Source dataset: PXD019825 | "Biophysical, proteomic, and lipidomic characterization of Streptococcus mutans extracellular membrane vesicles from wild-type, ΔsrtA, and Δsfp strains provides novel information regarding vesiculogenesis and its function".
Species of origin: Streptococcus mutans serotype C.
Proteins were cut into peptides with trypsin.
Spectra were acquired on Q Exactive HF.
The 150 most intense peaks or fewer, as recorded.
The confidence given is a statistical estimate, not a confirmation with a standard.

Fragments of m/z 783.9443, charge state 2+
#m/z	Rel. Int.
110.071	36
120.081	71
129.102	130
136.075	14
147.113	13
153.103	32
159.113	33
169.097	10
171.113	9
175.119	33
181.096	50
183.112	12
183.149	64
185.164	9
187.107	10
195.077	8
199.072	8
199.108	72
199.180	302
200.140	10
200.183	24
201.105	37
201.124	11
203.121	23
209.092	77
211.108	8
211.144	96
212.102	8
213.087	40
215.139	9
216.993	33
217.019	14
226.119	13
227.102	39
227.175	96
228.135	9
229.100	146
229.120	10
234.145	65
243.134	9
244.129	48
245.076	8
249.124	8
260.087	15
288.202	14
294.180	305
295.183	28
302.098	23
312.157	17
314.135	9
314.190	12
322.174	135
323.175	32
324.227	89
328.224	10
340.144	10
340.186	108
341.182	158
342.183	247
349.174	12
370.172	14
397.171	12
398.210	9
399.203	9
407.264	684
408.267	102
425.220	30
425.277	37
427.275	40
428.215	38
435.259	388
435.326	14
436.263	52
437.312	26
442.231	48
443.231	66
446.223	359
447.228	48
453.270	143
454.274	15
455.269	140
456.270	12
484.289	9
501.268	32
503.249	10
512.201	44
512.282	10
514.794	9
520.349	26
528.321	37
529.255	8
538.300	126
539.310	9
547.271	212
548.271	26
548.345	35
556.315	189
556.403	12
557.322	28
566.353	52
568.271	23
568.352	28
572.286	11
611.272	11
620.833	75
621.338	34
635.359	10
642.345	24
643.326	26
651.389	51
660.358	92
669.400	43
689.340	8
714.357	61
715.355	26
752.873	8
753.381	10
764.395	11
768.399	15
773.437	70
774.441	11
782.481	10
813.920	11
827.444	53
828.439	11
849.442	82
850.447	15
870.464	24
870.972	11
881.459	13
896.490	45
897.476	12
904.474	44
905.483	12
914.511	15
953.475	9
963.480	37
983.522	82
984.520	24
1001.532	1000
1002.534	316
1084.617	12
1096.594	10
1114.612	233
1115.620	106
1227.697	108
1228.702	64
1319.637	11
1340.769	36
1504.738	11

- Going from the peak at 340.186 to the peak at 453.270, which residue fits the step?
  A difference of 113.084 is observed; it matches leucine or isoleucine (L/I), residue mass 113.084.

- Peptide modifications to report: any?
  No.

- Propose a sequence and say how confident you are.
  EPIIIPMILTPDKS - 0.99

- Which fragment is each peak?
  internal-PI-CO 183.149
a2 199.108
internal-II-CO 199.180
internal-II-CO isotope 200.183
internal-PM-CO 201.105
b2-H2O 209.092
internal-PI 211.144
internal-PD 213.087
internal-LT 215.139
b2 227.102
internal-II 227.175
internal-PM 229.100
y2 234.145
internal-DK 244.129
internal-TPD 314.135
b3-H2O 322.174
b3-H2O isotope 323.175
internal-PII 324.227
internal-ILT 328.224
b3 340.186
internal-PDK 341.182
internal-IPM 342.183
y3 349.174
a4 425.277
y4-H2O 428.215
b4-H2O 435.259
b4-H2O isotope 436.263
internal-PIII 437.312
internal-TPDK 442.231
y4 446.223
y4 isotope 447.228
b4 453.270
b4 isotope 454.274
internal-IIPM 455.269
internal-IIPM isotope 456.270
y9++ 501.268
y5-H2O 529.255
y5 547.271
y5 isotope 548.271
b5-H2O 548.345
internal-PMILT 556.315
internal-PMILT isotope 557.322
b5 566.353
y6-H2O 642.345
y6-NH3 643.326
y6 660.358
y7 773.437
y7 isotope 774.441
y8 904.474
y8 isotope 905.483
y9-H2O 983.522
y9-H2O isotope 984.520
y9 1001.532
y9 isotope 1002.534
y10-H2O 1096.594
y10 1114.612
y10 isotope 1115.620
y11 1227.697
y11 isotope 1228.702

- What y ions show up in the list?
  y2, y3, y4, y5, y6, y7, y8, y9, y10 and y11.

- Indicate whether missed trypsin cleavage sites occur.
  1 left uncut: after K13.

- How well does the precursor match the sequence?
  Calculated m/z 783.9442 implies an error of +0.1 ppm.